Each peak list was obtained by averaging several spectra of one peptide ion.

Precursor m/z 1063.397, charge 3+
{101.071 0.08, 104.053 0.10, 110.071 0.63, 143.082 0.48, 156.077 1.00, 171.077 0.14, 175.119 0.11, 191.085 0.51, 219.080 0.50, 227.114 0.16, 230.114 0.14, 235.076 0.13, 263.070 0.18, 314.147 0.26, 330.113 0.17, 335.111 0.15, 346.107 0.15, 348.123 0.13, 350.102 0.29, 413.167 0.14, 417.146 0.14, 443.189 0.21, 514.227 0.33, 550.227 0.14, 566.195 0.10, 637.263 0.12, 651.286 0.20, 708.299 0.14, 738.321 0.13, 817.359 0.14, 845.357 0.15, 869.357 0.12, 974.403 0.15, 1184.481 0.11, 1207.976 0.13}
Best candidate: SMDMTQPEGEHSAHEGM(ox)EGM(ox)DMSHAESAH - less likely; or SM(ox)DMTQPEGEHSAHEGMEGM(ox)DMSHAESAH - less likely; or SM(ox)DMTQPEGEHSAHEGM(ox)EGMDMSHAESAH - less likely; or SM(ox)DM(ox)TQPEGEHSAHEGMEGMDMSHAESAH - less likely
Too few site-determining ions to place the modification firmly.
Protein match: Cytochrome bo(3) ubiquinol oxidase subunit 2 (cyoA, P0ABJ1)
Residues: 287-315
Ions assigned, taking the likeliest candidate: immonium Q 101.071, immonium M 104.053, immonium H 110.071, y1+ 156.077, a2+ 191.085, b2+ 219.080, y2+ 227.114, int(TQ) 230.114, int(M(ox)D-CO) 235.076, int(M(ox)D) 263.070, y3+ 314.147, int(DMT-H2O) 330.113, int(DMT) 348.123, int(PEGE) 413.167, y4+ 443.189, y5+ 514.227, int(PEGEH) 550.227, b5+ 566.195, int(PEGEHS) 637.263, y6+ 651.286, y7+ 738.321, y8+ 869.357

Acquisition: Species: Escherichia coli. Fragmentation | HCD.